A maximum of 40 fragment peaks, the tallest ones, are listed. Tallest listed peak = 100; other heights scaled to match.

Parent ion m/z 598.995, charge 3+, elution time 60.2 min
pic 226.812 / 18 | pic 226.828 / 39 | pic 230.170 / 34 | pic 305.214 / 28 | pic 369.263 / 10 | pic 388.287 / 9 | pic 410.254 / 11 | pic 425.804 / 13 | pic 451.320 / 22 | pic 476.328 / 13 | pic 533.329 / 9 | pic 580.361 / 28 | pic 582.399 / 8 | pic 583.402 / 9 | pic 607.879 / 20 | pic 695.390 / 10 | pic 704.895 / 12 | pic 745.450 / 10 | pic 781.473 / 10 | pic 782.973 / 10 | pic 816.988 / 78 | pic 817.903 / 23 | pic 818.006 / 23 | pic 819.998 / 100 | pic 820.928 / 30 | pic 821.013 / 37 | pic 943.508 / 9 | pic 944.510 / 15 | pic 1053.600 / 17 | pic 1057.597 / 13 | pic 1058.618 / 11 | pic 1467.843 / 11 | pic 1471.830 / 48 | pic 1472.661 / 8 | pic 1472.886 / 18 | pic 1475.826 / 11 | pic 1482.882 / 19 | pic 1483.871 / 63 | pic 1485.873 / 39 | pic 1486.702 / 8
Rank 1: (+304.21)-YFTMEK(+304.21)PDR (confidence 90%)
Share of listed intensity explained: 5%
Bond coverage: 2 of 8
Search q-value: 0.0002
Source protein: Transcriptional regulator, MarR family (Bd1451, Q6MN15)
Residues: 201-209
Organism: Bdellovibrio bacteriovorus
Observed mass: 1793.963 Da
Fragment assignments: 410.254 y4 2+, 704.895 b6 2+, 305.214 intact tag

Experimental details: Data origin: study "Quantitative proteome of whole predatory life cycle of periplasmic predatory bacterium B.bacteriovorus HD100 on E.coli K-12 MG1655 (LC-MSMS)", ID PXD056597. In terms of species, the sample is from Bdellovibrio bacteriovorus HD100. Sample conditions: strain: HD100 and K-12 MG1655; material: cell pellet; genotype: wild type; medium: Ca/HEPES buffer. Enzyme used for proteolysis: trypsin. Mass spectrometer used: Orbitrap Fusion Lumos.